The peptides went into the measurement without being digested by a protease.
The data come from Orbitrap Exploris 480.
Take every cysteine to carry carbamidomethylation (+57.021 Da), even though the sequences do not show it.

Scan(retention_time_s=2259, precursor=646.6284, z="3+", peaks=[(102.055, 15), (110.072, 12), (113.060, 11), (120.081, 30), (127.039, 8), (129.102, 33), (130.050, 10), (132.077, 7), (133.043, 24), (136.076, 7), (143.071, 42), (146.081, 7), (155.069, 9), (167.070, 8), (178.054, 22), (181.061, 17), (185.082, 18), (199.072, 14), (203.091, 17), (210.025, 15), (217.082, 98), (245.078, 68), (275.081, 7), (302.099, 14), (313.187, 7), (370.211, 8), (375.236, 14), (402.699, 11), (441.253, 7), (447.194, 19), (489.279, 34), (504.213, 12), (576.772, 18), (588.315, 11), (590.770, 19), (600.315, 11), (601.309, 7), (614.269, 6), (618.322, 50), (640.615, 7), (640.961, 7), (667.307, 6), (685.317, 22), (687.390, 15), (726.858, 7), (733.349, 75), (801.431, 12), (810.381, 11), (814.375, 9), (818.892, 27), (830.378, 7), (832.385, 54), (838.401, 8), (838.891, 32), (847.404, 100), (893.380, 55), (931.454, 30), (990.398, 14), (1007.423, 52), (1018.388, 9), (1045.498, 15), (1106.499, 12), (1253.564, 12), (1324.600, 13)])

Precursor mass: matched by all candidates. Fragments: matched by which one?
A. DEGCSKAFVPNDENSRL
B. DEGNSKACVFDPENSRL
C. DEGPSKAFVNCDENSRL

C - DEGPSKAFVNCDENSRL. Matches (b and y ions) = 8 for A, 7 for B and 20 for C.

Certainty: 99%
Ions assigned: 375.24 y3 +SRL, 489.28 y4 +N, 618.32 y5 +E, 733.35 y6 +D, 893.38 y7 +C, 447.19 y7++, 1007.42 y8 +N, 504.21 y8++, 1106.50 y9 +V, 1253.56 y10 +F, 1324.60 y11 +A, 726.86 y12++ +K, 818.89 y14++ +PS, 847.40 y15++ +G, 245.08 b2 +DE, 302.10 b3 +G, 685.32 b7, 832.39 b8 +F, 931.45 b9 +V, 1045.50 b10 +N, 600.32 y5-H2O, 990.40 y8-NH3, 810.38 y14-NH3++, 838.40 y15-H2O++, 838.89 y15-NH3++, 667.31 b7-H2O, 814.38 b8-H2O, 217.08 a2, 275.08 internal-NC, 313.19 internal-PSK, 370.21 internal-GPSK, 102.06 imm E, 120.08 imm F, 133.04 imm C(cam)